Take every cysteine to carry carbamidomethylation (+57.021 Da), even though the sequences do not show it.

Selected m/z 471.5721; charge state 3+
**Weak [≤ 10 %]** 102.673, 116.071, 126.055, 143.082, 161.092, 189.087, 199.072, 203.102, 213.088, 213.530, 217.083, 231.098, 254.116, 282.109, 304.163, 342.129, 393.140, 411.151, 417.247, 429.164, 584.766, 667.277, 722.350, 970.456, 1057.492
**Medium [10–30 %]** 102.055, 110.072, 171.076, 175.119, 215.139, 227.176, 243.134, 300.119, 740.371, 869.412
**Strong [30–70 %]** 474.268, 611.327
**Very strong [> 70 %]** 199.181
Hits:
- IIESTEEHGLER 99%
Modified residues: none | Elemental formula: C59H97N17O23 | Calculated monoisotopic mass: 1411.6943 Da | Precursor mass error: +0.1 ppm | Backbone bonds with an ion: 10 of 11 | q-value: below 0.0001 | Source protein: Pyruvate kinase (pyk, A0AAD4A091) | Residues: 328-339 | Neutral mass: 1411.694 Da | Order taken from the database: none
Labelled peaks:
* 175.119 = y1
* 304.163 = y2
* 417.247 = y3
* 474.268 = y4
* 611.327 = y5
* 740.371 = y6
* 869.412 = y7
* 970.456 = y8
* 1057.492 = y9
* 227.176 = b2
* 584.766 = y10-H2O 2+
* 199.181 = a2
* 161.092 = internal ST-CO
* 171.076 = internal ST-H2O
* 189.087 = internal ST
* 199.072 = internal ES-H2O
* 203.102 = internal TE-CO
* 213.088 = internal TE-H2O
* 215.139 = internal IE-CO
* 217.083 = internal ES
* 231.098 = internal TE
* 243.134 = internal IE
* 102.055 = Imm-E
* 110.072 = Imm-H

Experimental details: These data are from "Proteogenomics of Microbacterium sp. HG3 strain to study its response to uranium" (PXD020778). Organism(s): Microbacterium sp. Sample details: strain: HG3. Digest: trypsin. MS/MS acquired on Q Exactive HF.